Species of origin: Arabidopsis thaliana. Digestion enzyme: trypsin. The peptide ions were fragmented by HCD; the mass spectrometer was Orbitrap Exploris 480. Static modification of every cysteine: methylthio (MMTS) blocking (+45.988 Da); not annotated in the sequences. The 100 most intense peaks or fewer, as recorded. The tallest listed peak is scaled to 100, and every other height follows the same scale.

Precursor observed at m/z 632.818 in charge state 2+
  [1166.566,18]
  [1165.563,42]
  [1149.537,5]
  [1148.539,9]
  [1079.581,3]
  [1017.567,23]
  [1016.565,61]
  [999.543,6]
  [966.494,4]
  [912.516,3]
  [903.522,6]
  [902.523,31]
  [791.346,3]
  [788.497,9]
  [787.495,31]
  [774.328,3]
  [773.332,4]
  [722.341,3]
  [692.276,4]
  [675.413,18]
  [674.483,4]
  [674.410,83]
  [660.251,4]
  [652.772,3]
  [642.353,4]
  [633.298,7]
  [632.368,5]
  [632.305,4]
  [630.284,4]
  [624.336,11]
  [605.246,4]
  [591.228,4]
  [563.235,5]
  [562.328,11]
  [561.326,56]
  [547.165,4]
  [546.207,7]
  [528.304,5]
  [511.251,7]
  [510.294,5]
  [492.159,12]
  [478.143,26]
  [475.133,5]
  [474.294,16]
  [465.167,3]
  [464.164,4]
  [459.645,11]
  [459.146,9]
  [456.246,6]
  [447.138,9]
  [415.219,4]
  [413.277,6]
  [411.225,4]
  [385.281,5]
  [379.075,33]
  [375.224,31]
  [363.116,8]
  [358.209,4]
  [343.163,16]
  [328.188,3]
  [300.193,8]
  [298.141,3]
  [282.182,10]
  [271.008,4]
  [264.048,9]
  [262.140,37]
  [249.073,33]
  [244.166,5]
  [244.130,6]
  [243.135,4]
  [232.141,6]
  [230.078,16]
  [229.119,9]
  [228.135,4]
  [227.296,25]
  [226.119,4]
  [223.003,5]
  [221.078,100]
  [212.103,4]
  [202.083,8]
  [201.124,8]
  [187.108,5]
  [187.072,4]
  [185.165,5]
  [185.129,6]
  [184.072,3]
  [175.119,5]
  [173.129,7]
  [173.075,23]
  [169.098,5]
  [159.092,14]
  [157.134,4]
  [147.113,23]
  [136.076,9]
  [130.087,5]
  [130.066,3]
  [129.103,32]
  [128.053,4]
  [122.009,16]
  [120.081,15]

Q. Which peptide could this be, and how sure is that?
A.
1. VCNDILSVIDK (99%)

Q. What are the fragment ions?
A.
y1-H2O	129.103
y1-NH3	130.087
y1	147.113
int(SV-H2O)	169.098
int(LS-CO)	173.129
int(SV)	187.108
int(LS)	201.124
int(ND-CO)	202.083
a2	221.078
int(DI)	229.119
int(ND)	230.078
y2-H2O	244.130
b2	249.073
y2	262.140
int(CN)	264.048
int(LSV-H2O)	282.182
int(LSV)	300.193
int(VID)	328.188
int(NDI)	343.163
b3	363.116
y3	375.224
int(CND)	379.075
int(ILSV)	413.277
int(SVID)	415.219
int(NDIL)	456.246
y4	474.294
b4	478.143
int(CNDI)	492.159
y5	561.326
y5 13C	562.328
a5	563.235
b5	591.228
y6	674.410
y6 13C	675.413
b7-H2O	773.332
y7	787.495
y7 13C	788.497
b7	791.346
y8	902.523
y8 13C	903.522
y9-NH3	999.543
y9	1016.565
y9 13C	1017.567
y10-NH3	1148.539
y10-NH3 13C	1149.537
y10	1165.563
y10 13C	1166.566

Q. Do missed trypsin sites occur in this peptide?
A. The peptide contains none.

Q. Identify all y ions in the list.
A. y1, y2, y3, y4, y5, y6, y7, y8, y9 and y10.

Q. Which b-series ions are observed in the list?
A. b2, b3, b4, b5 and b7.